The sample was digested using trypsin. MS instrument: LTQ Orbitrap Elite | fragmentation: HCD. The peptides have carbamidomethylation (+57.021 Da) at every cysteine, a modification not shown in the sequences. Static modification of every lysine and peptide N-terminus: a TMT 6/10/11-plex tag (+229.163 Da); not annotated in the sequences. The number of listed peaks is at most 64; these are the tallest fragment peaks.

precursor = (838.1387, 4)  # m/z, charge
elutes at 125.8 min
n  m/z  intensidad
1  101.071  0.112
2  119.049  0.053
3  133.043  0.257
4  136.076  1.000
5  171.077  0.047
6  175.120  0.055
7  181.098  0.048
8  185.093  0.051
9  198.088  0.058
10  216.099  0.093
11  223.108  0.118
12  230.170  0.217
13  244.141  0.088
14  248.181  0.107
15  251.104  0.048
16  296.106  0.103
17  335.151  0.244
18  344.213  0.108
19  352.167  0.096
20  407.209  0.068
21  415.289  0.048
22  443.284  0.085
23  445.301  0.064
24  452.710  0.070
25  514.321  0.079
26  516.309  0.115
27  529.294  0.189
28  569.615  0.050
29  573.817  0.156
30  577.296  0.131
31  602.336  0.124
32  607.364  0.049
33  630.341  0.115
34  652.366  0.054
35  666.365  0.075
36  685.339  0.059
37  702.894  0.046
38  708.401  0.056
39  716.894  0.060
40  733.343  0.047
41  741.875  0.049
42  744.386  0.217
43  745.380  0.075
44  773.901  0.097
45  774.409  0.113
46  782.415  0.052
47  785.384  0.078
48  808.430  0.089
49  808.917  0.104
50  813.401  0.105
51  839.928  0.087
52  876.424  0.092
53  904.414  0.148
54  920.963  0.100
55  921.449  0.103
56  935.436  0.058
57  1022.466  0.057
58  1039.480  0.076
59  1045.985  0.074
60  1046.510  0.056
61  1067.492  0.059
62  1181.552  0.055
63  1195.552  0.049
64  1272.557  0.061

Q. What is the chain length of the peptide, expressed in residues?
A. Peptide length = 25 residues.

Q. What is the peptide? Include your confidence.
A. NGQTNCYQSYSTM[Oxidation]SITDCRETGSSK
Confidence: almost certain

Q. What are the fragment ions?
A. Q immonium (101.07); C(cam) immonium (133.04); Y immonium (136.08); tag ion (230.17); b1+ (344.21); y2-H2O+ (445.30); b3+ (529.29); y8++ (577.30); y4+ (607.36); b4+ (630.34); y10++ (685.34); y5+ (708.40); y11++ (741.88); b5+ (744.39); y12++ (785.38); a6+ (876.42); b6+ (904.41); a7+ (1039.48); b7+ (1067.49); b8+ (1195.55)